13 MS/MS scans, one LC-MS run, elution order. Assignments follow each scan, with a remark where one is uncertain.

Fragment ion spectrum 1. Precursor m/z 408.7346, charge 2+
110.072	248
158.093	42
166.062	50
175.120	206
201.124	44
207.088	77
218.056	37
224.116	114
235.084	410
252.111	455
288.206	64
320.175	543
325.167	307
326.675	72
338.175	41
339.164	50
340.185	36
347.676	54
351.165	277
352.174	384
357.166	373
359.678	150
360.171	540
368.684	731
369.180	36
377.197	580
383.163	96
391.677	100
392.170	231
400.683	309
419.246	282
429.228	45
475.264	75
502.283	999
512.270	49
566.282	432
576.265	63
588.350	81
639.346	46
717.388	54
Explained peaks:
  201.124 a2+
  326.675 b6-H2O++
  475.264 y4+
  588.350 y5+
  717.388 y6+
Likeliest peptide: VELRGDK [low, 60%]
Precursor neutral mass: 815.455 Da

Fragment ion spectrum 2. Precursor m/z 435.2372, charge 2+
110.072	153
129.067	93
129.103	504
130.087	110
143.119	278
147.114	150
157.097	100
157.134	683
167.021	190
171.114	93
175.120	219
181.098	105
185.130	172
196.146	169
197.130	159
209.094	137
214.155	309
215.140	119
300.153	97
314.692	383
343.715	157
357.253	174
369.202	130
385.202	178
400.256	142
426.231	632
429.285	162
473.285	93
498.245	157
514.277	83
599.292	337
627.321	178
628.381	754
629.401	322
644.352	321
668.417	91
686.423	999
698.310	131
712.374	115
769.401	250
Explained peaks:
  110.072 H immonium
  129.103 a2+
  157.097 b2+
  175.120 y1+
  300.153 y5++
  369.202 y3+
  385.202 y7++
  498.245 y4+
  599.292 y5+
  712.374 y6+
  769.401 y7+
Likeliest peptide: VGLTEHGR picked at isotope +1 [fairly high, 90%]
Molecular formula: C36H61N13O12; Calculated monoisotopic mass: 867.4563 Da; Precursor neutral mass: 868.460 Da (M+1 peak); Order taken from the database: H6-G7

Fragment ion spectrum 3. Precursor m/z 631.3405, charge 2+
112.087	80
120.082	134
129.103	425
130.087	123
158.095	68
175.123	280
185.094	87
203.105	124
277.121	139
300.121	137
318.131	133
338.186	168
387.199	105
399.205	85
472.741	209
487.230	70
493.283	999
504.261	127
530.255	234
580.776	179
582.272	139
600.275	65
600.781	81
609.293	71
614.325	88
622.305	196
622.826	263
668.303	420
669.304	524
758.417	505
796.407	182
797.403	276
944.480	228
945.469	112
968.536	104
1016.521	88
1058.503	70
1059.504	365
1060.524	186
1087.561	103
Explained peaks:
  112.087 R-NH3 immonium
  120.082 F immonium
  158.095 y1-NH3+
  175.123 y1+
  277.121 b2+
  487.230 b4-NH3+
  493.283 y10++
  504.261 b4+
  622.826 parent-NH3++
  758.417 y8+
  968.536 y10-NH3+
  1016.521 b10+
  1087.561 b11+
Likeliest peptide: FEARPAASSVAR [fairly high, 85%]
Molecular formula: C54H88N18O17; Calculated monoisotopic mass: 1260.6575 Da; Precursor neutral mass: 1260.666 Da; Order taken from the database: F1-E2, A3-R4, P5-V10

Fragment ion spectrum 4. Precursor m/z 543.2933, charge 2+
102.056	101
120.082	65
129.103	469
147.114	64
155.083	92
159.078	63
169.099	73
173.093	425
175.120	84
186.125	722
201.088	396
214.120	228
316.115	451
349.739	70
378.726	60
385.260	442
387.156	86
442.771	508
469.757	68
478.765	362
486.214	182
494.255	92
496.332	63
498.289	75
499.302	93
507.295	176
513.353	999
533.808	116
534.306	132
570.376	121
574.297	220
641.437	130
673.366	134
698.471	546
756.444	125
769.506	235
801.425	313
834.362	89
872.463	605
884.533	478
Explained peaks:
  102.056 E immonium
  175.120 y1+
  186.125 a2+
  214.120 b2+
  574.297 y6+
  673.366 y7+
  801.425 y9+
  872.463 y10+
Likeliest peptide: NVAGAVGAEAAR [fairly high, 85%]
Molecular formula: C44H76N16O16; Calculated monoisotopic mass: 1084.5625 Da; Precursor neutral mass: 1084.572 Da; Order taken from the database: N1-V2, G4-A5, G7-A11

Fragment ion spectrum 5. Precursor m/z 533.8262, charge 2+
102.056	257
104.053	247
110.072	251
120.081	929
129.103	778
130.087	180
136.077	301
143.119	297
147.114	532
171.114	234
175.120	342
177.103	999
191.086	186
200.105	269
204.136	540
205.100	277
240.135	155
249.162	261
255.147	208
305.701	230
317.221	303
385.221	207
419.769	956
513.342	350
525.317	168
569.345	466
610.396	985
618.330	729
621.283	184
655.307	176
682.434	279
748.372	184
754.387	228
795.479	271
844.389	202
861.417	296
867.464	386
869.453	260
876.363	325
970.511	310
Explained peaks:
  175.120 y1+
  255.147 y2-NH3+
  385.221 b3+
  419.769 y7++
  525.317 parent-NH3++
  569.345 y5+
  682.434 y6+
  795.479 b7+
Likeliest peptide: LDRLPTVPR [fairly high, 90%]
Molecular formula: C47H83N15O13; Calculated monoisotopic mass: 1065.6295 Da; Precursor neutral mass: 1065.638 Da; Order taken from the database: L1-D2, P5-V7

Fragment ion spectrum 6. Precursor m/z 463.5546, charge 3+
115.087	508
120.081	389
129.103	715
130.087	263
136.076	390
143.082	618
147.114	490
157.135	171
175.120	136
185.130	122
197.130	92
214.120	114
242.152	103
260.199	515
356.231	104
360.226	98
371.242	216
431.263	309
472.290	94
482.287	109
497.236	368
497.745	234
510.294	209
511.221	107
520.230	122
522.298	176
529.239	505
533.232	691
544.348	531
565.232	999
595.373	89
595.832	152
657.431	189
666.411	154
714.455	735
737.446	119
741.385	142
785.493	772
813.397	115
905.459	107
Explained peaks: none made
Likeliest peptide: no reliable match
Precursor neutral mass: 1387.642 Da
Several fragments fit a peptide of similar m/z: AAAGLLAAAAK, 2+, precursor 464.29. Ions: b2+ 143.082, y1+ 147.114, b3+ 214.120, y4+ 360.226, y5+ 431.263, y6+ 544.348, y7+ 657.431, y8+ 714.455, y9+ 785.493

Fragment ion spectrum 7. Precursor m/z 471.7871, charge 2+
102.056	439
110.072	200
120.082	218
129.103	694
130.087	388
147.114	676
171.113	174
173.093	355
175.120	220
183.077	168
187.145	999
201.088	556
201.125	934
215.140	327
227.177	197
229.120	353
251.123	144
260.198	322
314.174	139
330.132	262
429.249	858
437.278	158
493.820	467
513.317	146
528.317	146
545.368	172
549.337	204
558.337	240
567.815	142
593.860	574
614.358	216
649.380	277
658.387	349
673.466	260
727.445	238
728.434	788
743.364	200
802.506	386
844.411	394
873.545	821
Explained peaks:
  129.103 y1-H2O+
  130.087 y1-NH3+
  147.114 y1+
  187.145 a2+
  215.140 b2+
  429.249 y5+
  528.317 y6+
  728.434 y8+
Likeliest peptide: TLSLVPAGGK [fairly high, 85%]
Molecular formula: C42H75N11O13; Calculated monoisotopic mass: 941.5546 Da; Precursor neutral mass: 941.560 Da; Order taken from the database: T1-L2, S3-L4, P6-G9
Probable second peptide in the scan: VEAELAEKTAILK, 3+, precursor 472.28. Ions: b2+ 229.120, y2+ 260.198, y5+ 545.368, y6+ 673.466, y7+ 802.506, y8+ 873.545

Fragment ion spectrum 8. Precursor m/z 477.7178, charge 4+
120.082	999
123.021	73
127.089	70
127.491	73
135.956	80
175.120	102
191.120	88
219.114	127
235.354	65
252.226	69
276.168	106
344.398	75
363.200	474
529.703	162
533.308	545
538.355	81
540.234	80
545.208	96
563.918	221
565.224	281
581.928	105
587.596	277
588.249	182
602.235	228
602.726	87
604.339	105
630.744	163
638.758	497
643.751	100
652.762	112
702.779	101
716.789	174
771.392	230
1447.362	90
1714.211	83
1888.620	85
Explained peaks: none made
Likeliest peptide: unidentified
Precursor neutral mass: 1906.842 Da

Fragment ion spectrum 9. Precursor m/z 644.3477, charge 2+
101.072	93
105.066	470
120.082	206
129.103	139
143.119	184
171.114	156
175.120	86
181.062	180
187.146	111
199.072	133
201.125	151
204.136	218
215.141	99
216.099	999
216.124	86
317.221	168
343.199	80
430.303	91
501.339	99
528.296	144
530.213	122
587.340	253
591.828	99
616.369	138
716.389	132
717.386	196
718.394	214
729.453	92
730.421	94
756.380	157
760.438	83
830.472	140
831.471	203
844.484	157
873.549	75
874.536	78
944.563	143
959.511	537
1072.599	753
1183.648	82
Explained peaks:
  120.082 F immonium
  175.120 y1+
  199.072 b2-NH3+
  216.099 b2+
  844.484 y7+
  959.511 y8+
  1072.599 y9+
Likeliest peptide: TNLDFAHKVSR [medium, 75%]
Precursor neutral mass: 1286.681 Da

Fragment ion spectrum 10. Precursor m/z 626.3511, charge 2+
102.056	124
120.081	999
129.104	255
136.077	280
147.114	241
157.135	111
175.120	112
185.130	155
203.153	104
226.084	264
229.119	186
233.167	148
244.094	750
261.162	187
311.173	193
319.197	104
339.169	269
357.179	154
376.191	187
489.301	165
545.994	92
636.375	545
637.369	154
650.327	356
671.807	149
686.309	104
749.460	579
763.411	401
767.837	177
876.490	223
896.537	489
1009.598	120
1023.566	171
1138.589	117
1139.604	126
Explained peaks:
  102.056 E immonium
  120.081 F immonium
  175.120 y1+
  229.119 b2+
  376.191 b3+
  650.327 y5+
  763.411 y6+
  876.490 y7+
  1023.566 y8+
  1138.589 y9+
Likeliest peptide: LDFLIQEAFR [fairly high, 85%]
Molecular formula: C59H90N14O16; Calculated monoisotopic mass: 1250.6659 Da; Precursor neutral mass: 1250.688 Da; Order taken from the database: Q6-F9

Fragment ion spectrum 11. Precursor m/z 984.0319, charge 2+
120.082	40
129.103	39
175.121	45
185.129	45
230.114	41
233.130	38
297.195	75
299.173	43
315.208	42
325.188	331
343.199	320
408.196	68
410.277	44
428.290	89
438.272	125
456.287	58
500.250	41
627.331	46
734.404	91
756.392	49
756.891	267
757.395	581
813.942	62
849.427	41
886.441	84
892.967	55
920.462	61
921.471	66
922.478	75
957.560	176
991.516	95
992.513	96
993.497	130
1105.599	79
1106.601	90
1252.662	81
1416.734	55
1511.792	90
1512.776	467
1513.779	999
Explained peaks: none made
Likeliest peptide: none found
Precursor neutral mass: 1966.049 Da

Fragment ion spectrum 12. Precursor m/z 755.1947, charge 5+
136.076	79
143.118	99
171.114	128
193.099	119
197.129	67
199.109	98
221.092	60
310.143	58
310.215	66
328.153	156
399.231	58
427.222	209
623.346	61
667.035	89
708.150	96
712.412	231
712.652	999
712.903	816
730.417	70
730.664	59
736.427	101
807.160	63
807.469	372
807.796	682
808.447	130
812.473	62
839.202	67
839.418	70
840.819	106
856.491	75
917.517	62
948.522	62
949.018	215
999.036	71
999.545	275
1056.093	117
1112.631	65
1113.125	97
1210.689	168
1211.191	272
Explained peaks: none made
Likeliest peptide: none found
Precursor neutral mass: 3770.937 Da

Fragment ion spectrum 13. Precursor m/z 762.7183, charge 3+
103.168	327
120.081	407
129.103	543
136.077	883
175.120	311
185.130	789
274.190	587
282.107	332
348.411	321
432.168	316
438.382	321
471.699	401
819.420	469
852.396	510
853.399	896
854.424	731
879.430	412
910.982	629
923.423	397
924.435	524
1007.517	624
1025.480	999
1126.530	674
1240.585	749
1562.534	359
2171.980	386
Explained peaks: none made
Likeliest peptide: no reliable match
Precursor neutral mass: 2285.133 Da

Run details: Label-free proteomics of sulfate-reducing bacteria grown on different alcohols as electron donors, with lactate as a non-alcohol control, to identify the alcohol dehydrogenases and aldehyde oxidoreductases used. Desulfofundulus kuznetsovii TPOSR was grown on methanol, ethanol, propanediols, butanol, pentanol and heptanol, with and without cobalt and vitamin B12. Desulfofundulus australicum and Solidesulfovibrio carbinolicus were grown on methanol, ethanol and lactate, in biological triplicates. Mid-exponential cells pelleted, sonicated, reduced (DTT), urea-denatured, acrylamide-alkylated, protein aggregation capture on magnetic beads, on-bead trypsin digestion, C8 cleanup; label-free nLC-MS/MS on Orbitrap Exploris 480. Sample conditions: material: cells; genotype: wild type; treatment: electron donor: methanol; dose: 20 mM; medium: sulfate basal medium with cobalt and vitamin B12; time: mid-exponential phase. Proteolysis was carried out with trypsin. Setup: Orbitrap Exploris 480, HCD.